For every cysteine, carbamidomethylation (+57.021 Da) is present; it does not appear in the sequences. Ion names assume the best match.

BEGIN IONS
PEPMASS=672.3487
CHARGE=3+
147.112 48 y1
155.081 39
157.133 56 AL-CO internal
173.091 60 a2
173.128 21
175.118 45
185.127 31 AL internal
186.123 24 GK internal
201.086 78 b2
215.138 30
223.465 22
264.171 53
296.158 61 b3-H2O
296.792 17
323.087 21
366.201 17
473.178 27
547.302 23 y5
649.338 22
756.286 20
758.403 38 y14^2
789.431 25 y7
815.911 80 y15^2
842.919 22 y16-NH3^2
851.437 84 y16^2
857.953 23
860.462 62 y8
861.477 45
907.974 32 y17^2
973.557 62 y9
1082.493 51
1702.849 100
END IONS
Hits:
#1 EALADNNEGKIAEIEASLK 0.99
Modified residues: none; Elemental formula: C85H143N23O33; Precursor mass error: +1.2 ppm; Cleavages seen: 9 of 18

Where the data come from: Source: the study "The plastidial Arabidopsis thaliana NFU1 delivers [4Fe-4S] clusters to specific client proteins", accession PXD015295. Sample: Arabidopsis thaliana. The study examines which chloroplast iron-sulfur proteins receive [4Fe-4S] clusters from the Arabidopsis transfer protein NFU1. Conditions of this sample: material: seedlings; time: 14 days; extract: anti-GFP co-immunoprecipitate. Proteolysis: trypsin. The spectra were recorded on Q Exactive. Fragment m/z values are singly charged equivalents where a charge could be assigned, and as recorded otherwise.